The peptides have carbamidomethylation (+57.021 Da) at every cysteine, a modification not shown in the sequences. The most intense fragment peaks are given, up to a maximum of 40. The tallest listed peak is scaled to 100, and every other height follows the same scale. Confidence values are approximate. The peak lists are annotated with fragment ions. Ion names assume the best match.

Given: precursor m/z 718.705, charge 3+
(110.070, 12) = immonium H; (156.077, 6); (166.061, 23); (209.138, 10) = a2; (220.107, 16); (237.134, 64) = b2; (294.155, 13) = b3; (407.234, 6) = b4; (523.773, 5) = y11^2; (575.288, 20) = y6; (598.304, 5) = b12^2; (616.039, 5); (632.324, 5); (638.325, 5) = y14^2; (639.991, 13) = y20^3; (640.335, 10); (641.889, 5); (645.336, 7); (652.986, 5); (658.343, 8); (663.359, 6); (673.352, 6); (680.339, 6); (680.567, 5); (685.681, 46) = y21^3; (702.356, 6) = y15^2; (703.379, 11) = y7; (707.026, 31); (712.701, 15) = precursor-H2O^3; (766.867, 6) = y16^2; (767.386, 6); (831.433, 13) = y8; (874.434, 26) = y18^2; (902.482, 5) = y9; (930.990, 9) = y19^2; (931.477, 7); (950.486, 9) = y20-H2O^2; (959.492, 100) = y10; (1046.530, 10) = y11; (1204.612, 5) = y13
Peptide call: VHGLSKEQASASGAQKGRTQGG
Match confidence: 0.99
Close rivals: none found
Modifications: none; Formula: C87H148N32O32; Cleavages seen: 14 of 21; Observed mass: 2153.093 Da; Termini: one end was not made by the enzyme

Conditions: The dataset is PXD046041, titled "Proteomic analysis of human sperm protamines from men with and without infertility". The sample derives from Homo sapiens. Conditions of this sample: material: sperm; extract: acid-extracted protamines, gel bands of protamine 1 and 2. The digestion used chymotrypsin. These spectra were measured on Orbitrap Fusion Lumos.